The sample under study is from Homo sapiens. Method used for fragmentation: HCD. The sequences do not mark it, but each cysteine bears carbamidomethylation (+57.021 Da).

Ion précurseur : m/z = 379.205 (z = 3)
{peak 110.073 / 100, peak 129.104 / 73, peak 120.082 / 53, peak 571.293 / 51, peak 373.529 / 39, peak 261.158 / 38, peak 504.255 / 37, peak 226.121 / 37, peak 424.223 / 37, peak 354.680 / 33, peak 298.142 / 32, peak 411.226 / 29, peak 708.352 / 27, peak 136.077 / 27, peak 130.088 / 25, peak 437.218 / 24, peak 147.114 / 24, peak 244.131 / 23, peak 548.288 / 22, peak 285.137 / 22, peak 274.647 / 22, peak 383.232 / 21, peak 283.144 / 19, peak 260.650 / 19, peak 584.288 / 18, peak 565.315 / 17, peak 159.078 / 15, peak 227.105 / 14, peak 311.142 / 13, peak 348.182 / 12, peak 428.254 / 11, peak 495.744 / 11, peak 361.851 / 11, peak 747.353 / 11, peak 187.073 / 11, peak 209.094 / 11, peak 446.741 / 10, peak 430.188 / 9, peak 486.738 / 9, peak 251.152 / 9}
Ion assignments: y1+ at 147.114, y2+ at 261.158, y3+ at 424.223, y4+ at 571.293, y5+ at 708.352, y5++ at 354.680, y6++ at 411.226, y7++ at 446.741, y8++ at 504.255, b2+ at 244.131, b4+ at 428.254, b5+ at 565.315, y1-H2O+ at 129.104, y1-NH3+ at 130.088, y8-NH3++ at 495.744, b2-H2O+ at 226.121, b2-NH3+ at 227.105, b3-NH3+ at 298.142, b5-NH3+ at 548.288, b5-NH3++ at 274.647, b6-NH3++ at 348.182, b8-NH3++ at 486.738, precursor-NH3+++ at 373.529, DA-CO internal at 159.078, DA internal at 187.073, IH internal at 251.152, FY-CO internal at 283.144, HF internal at 285.137, FY internal at 311.142, DAIH internal at 437.218, Imm-H at 110.073, Imm-F at 120.082, Imm-Y at 136.077
Peptide: KDAIHFYNK
ID confidence: 0.99
Modified residues: none; Formula: C53H78N14O14; Source protein: Stress-induced-phosphoprotein 1 (STIP1, P31948); Position in protein: 317-325; Taxon: Homo sapiens; Neutral mass: 1134.593 Da